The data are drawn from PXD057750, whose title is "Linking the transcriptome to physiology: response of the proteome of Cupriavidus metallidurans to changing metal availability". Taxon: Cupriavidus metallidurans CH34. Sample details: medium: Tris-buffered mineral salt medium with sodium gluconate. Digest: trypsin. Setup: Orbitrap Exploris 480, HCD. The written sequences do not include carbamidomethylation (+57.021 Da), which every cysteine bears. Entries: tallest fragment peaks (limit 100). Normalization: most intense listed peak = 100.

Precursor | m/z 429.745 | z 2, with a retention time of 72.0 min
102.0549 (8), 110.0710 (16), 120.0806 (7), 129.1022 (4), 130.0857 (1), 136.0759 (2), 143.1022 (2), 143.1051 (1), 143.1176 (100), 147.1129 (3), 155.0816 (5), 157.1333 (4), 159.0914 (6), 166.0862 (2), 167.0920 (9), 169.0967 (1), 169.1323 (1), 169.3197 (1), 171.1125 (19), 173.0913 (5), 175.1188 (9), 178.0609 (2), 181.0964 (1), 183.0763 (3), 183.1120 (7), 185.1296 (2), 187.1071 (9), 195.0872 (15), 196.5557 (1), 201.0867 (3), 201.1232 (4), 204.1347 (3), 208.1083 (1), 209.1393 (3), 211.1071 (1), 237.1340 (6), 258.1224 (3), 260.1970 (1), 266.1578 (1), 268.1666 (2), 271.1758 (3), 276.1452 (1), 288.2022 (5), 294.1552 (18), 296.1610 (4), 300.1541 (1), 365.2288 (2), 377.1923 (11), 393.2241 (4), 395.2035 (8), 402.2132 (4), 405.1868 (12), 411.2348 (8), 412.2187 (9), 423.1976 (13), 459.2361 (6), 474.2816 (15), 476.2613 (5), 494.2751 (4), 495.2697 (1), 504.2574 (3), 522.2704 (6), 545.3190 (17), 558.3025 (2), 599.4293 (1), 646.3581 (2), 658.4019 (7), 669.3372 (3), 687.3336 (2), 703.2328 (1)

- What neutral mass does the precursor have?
  857.475 Da, obtained as 2 × (m/z − 1.00728).

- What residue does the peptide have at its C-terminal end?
  Arginine (R)

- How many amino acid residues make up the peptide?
  It has 7 residues.

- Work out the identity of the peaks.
  y1 +R: 175.1188
y2 +I: 288.2022
y3 +W: 474.2816
y4 +A: 545.3190
y5 +L: 658.4019
b2 +EA: 201.0867
y2-NH3: 271.1758
b2-H2O: 183.0763
b3-H2O: 296.1610
a1: 102.0549
a2: 173.0913
Imm-W: 159.0914

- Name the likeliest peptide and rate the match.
  EALAWIR
P(correct): 99%
Next best: none

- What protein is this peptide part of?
  Response regulator containing an atypical phosphorylation pocket (Rmet_2966, Q1LJ37), residues 50 to 56.

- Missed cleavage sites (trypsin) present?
  Count: 0.

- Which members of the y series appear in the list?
  y1, y2, y3, y4 and y5.